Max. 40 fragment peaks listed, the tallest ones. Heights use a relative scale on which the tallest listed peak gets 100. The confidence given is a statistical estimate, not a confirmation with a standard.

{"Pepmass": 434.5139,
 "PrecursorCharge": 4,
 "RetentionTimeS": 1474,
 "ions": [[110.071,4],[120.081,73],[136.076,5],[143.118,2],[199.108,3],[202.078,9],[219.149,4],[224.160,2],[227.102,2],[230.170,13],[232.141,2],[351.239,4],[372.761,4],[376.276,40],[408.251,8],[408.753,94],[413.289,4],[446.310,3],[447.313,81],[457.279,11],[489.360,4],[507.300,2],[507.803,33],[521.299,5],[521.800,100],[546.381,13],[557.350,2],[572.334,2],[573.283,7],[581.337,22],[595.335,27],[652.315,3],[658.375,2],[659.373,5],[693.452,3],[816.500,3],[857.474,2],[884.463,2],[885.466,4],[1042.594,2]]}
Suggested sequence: [TMT6plex]-K[TMT6plex]NDPEFVAK[TMT6plex]
Conf.: 99%
Elemental formula: C71[13C]12H134N15[15N]3O21
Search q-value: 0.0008
Annotated peaks: 521.800 -> b5(2+); 408.753 -> b3(2+); 447.313 -> y2; 120.081 -> immonium F; 376.276 -> y1; 595.335 -> b6(2+); 546.381 -> y3; 230.170 -> cleaved tag; 457.279 -> b4(2+); 351.239 -> b2(2+); 199.108 -> PE-CO internal; 816.500 -> b3; 693.452 -> y4; 1042.594 -> b5; 224.160 -> y2(2+); 227.102 -> PE internal

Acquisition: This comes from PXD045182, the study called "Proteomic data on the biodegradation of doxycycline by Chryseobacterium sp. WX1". The biological source of the sample is Chryseobacterium sp. P567. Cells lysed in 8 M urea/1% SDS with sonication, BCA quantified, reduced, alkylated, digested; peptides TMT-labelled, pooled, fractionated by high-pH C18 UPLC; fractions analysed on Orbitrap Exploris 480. The sample: strain: WX1; material: cells; time: 24 h; medium: doxycycline degradation medium. Digestion of the proteins employed trypsin. Instrument: Orbitrap Exploris 480 (fragmentation by HCD).